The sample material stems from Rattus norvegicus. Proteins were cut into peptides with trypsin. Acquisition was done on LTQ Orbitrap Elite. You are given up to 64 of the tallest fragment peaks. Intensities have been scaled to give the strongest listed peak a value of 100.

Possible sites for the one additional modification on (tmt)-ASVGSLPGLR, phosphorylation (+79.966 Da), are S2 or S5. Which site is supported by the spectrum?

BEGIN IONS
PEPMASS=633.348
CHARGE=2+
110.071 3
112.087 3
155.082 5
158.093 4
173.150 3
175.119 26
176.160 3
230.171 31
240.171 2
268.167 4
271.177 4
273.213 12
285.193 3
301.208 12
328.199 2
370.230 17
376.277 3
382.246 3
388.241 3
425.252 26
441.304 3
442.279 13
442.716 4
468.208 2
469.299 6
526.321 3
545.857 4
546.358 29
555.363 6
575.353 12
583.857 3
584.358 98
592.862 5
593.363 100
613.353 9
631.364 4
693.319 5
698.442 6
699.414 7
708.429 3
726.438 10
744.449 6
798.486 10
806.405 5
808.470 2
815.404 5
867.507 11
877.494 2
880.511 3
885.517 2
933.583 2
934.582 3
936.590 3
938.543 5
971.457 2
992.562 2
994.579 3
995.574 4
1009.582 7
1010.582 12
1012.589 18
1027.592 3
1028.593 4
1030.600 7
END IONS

The modification must be on S2, not on S5, to fit b2 at 468.208, y7 at 699.414 and y8 at 798.486. Assigned site S2: (tmt)-AS(ph)VGSLPGLR.

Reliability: 99%
Assignments:
- 584.358: p-H3PO4^2
- 230.171: whole tag
- 175.119: y1
- 425.252: y4-NH3
- 370.230: b2-H3PO4
- 442.279: y4
- 301.208: b1
- 273.213: a1
- 867.507: y9-H3PO4
- 726.438: b6-H3PO4
- 798.486: y8
- 613.353: b5-H3PO4
- 699.414: y7
- 469.299: b3-H3PO4
- 555.363: y5
- 693.319: b5-H2O
- 155.082: PG internal
- 806.405: b6-H2O
- 268.167: LPG internal
- 158.093: y1-NH3
- 271.177: y2-NH3
- 880.511: b8-H3PO4
- 526.321: b4-H3PO4
- 112.087: immonium R-NH3
- 328.199: y3-NH3
- 468.208: b2